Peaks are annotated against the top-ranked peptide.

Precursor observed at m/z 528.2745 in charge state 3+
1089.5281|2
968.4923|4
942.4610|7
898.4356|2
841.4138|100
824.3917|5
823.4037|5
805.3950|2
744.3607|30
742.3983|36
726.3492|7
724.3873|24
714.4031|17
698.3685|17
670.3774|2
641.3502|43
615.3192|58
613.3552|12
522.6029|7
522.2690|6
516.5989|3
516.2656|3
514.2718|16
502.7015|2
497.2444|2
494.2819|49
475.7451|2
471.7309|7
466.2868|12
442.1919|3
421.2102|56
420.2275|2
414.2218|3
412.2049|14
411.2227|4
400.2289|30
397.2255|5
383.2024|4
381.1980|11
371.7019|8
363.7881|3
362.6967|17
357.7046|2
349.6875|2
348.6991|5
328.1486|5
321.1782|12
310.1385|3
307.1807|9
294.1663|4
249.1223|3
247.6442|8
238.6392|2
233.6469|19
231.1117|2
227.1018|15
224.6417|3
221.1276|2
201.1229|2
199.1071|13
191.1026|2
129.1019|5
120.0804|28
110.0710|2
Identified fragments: y4 (400.2289), y5 (514.2718), y6 (615.3192), y7 (744.3607), y8 (841.4138), y8²⁺ (421.2102), y9 (942.4610), y9²⁺ (471.7309), y10 (1089.5281), b2 (294.1663), b3 (381.1980), b3²⁺ (191.1026), b4 (494.2819), b4²⁺ (247.6442), b5 (641.3502), b5²⁺ (321.1782), b6 (742.3983), b6²⁺ (371.7019), b7²⁺ (420.2275), b8 (968.4923), y4-NH3 (383.2024), y5-NH3 (497.2444), y7-H2O (726.3492), y8-H2O (823.4037), y8-NH3 (824.3917), y8-H2O²⁺ (412.2049), b4-H2O²⁺ (238.6392), b6-H2O (724.3873), b6-H2O²⁺ (362.6967), b7-H2O²⁺ (411.2227), b8-H2O²⁺ (475.7451), a4 (466.2868), a5 (613.3552), a6 (714.4031), p-H2O³⁺ (522.2690), int. TP (199.1071), int. SI (201.1229), int. FT-CO (221.1276), int. PE (227.1018), int. FT-H2O (231.1117), int. FT (249.1223), int. TPE-H2O (310.1385), int. TPE (328.1486), int. PETN (442.1919), imm. H (110.0710), imm. F (120.0804), p-H2O³⁺ iso1 (522.6029)
Top hit: RHSIFTPETNPRAG (very strong, 99%)
Modifications: none
Monoisotopic mass: 1581.8012 Da
Precursor error: +0.3 ppm
Source protein: Plasminogen (PLG, P00747)
Location: 512-525
Species: Homo sapiens
Measured neutral mass: 1581.802 Da
Order not fixed by the main ion series: R1-H2, P11-G14

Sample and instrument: This one is from Homo sapiens. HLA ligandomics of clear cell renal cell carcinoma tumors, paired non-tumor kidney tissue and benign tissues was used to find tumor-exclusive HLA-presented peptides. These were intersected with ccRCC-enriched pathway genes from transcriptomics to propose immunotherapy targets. The experiment did not involve protease digestion of the sample. Acquisition: HCD on LTQ Orbitrap.